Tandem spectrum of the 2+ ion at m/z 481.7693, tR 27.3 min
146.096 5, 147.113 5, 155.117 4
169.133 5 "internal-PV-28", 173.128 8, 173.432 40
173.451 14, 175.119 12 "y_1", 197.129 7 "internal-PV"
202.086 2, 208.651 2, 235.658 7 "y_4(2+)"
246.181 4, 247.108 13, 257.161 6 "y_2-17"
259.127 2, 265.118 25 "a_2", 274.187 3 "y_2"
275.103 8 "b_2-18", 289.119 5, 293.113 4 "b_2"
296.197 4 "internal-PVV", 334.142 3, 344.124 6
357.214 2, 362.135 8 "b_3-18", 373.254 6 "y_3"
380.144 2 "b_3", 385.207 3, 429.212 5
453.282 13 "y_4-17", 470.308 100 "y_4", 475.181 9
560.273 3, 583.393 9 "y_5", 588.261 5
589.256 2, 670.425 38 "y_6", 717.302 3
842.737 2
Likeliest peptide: EYSIPVVR (0.99)
PTMs: none | Molecular formula: C44H71N11O13 | Calculated monoisotopic mass: 961.5233 Da | Error: +0.8 ppm | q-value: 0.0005 | Species: Clostridioides difficile | Precursor neutral mass: 961.524 Da | Order not fixed by the main ion series: E1-Y2

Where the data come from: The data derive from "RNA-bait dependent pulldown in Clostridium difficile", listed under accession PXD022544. Source species: Clostridioides difficile 630. The sample: strain: 630; material: cell lysate; extract: RNA-bait pull-down eluate (streptavidin beads). Digestion of the proteins employed trypsin. The instrument in this experiment was Orbitrap Fusion; ions were fragmented by HCD.